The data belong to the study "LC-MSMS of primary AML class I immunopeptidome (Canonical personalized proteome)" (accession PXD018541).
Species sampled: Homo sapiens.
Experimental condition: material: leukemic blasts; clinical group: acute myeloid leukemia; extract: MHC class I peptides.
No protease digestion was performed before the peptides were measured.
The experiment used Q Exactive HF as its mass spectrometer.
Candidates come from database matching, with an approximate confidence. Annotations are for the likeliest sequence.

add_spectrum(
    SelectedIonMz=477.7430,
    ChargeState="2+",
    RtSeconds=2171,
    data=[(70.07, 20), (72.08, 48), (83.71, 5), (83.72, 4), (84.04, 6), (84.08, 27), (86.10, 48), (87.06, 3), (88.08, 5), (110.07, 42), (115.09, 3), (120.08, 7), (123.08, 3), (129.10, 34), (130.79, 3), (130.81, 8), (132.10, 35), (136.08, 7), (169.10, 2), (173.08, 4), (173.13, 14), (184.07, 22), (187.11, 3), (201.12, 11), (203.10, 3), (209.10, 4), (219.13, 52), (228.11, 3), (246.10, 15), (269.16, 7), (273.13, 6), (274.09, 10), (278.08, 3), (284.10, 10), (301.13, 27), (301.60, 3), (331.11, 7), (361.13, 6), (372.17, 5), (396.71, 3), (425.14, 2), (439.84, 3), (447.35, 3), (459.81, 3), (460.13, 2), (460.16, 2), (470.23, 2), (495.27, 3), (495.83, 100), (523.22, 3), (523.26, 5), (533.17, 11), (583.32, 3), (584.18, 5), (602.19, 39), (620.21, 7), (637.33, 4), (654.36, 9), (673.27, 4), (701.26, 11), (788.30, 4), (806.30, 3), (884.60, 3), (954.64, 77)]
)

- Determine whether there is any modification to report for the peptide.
  No modification to report.

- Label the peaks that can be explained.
  132.10 [y1 +L], 269.16 [y2 +H], 470.23 [y4 +SN], 583.32 [y5 +I], 654.36 [y6 +A], 301.13 [b2 +YH], 372.17 [b3 +A], 637.33 [y6-NH3], 273.13 [a2], 86.10 [L/I immonium], 87.06 [N immonium], 110.07 [H immonium], 136.08 [Y immonium]

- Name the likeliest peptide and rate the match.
  YHAISNHL
Confidence in the match: 99%

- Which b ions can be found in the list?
  b2 and b3.

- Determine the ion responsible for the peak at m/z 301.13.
  Ion: b2. m/z: 301.13. Corresponds to the first 2 residues (YH), charge 1+.

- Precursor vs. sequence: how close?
  Calculated m/z: 477.7432; error: -0.5 ppm.